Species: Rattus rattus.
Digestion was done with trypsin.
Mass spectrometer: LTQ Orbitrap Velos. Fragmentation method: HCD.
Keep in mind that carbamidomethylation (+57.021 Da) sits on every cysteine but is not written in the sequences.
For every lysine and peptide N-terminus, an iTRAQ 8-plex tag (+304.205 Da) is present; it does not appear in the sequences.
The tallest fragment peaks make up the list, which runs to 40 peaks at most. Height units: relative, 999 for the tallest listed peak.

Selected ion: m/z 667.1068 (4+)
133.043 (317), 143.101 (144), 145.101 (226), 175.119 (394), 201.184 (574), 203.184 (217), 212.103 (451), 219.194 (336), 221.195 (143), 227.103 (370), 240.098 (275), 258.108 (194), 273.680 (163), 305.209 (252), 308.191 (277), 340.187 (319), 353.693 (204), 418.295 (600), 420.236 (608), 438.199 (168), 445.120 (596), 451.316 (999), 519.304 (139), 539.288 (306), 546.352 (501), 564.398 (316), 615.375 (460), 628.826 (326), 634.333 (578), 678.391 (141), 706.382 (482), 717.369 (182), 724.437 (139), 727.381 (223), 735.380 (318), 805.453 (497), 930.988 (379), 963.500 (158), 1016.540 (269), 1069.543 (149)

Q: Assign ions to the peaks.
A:
ion	m/z
immonium C(cam)	133.04
whole tag	305.21
int. PEL	340.19
b(1)	418.30
y(4)^2+	420.24
int. PNPE	438.20
y(1)	451.32
b(2)	546.35
y(2)	564.40
a(3)	678.39
b(3)	706.38
y(3)	724.44
b(4)	805.45
y(13)^2+	930.99
b(6)	1016.54
y(6)	1069.54

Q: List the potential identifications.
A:
1. LQCVPNPELLQTEDCLK (prob. 99%)

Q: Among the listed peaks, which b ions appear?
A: b1, b2, b3, b4 and b6.

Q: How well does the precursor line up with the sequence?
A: Theory gives m/z 667.1092; the error is then -3.6 ppm.